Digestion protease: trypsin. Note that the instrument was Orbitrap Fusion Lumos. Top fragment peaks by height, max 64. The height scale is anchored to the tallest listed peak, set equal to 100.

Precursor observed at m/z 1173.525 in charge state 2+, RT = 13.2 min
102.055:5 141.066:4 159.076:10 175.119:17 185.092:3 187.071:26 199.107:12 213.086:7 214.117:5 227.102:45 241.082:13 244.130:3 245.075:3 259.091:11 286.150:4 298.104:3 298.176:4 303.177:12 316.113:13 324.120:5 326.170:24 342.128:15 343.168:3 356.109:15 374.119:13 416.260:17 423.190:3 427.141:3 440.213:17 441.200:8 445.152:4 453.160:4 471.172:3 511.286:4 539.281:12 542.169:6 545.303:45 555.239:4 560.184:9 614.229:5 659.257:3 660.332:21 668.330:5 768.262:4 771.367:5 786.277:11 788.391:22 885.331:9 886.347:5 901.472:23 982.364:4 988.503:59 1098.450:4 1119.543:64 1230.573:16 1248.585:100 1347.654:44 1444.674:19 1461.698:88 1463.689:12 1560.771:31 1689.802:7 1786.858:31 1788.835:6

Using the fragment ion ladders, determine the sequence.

The precursor's neutral mass is 2345.035 Da, given m/z 1173.525 and charge 2+.

y ions in order from the C-terminus, measured from water plus a proton (19.018):
y1 175.119: +156.101 = R
y2 303.177: +128.058 = Q
y3 416.260: +113.083 = L/I
y4 545.303: +129.043 = E
y5 660.332: +115.029 = D
y6 788.391: +128.059 = Q
y7 901.472: +113.081 = L/I
y8 988.503: +87.031 = S
y9 1119.543: +131.040 = M
y10 1248.585: +129.042 = E
y11 1347.654: +99.069 = V
y12 1461.698: +114.044 = N
y13 1560.771: +99.073 = V
y14 1689.802: +129.031 = E
y15 1786.858: +97.056 = P
Last y -> MH+ (whole peptide): 559.18 = a gap (residues unknown)

b ladder as read from the N-terminus, with a proton (1.007) as the base:
b? 187.071: +186.064 = a gap (could be W, or A + D, or E + G, in either order)
b? 316.113: +129.042 = E
b? 445.152: +129.039 = E
b? 560.184: +115.032 = D
b? 786.277: +226.093 = a gap (could be E + P, in either order)
b? 1098.450: +312.173 = a gap (residues unknown)

Putting the steps together: [gap 186.064]EEDPEVNVEMSLQDELQR. This is not a full sequence. L stands for leucine or isoleucine, which have the same mass.

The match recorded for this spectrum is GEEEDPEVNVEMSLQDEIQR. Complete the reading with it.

The gap of 186.064 is GE, calculated 186.064.
Total: 2345.033 Da calculated, 2345.035 Da from the precursor.

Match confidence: 99%
Peak annotations:
175.12  y1
303.18  y2
416.26  y3
545.30  y4
660.33  y5
788.39  y6
901.47  y7
988.50  y8
1119.54  y9
1248.59  y10
1347.65  y11
1461.70  y12
1560.77  y13
1689.80  y14
1786.86  y15
187.07  b2
316.11  b3
445.15  b4
560.18  b5
786.28  b7
1098.45  b10
286.15  y2-NH3
771.37  y6-NH3
1230.57  y10-H2O
1444.67  y12-NH3
298.10  b3-H2O
427.14  b4-H2O
542.17  b5-H2O
768.26  b7-H2O
982.36  b9-NH3
159.08  a2
185.09  int. DP-CO
199.11  int. PE-CO
213.09  int. DP
214.12  int. VN
227.10  int. PE
241.08  int. EE-H2O
245.08  int. ED
259.09  int. EE
324.12  int. EDP-H2O
326.17  int. PEV
342.13  int. EDP
356.11  int. EED-H2O
374.12  int. EED
440.21  int. PEVN
441.20  int. DPEV
471.17  int. EEDP
539.28  int. PEVNV
102.06  imm E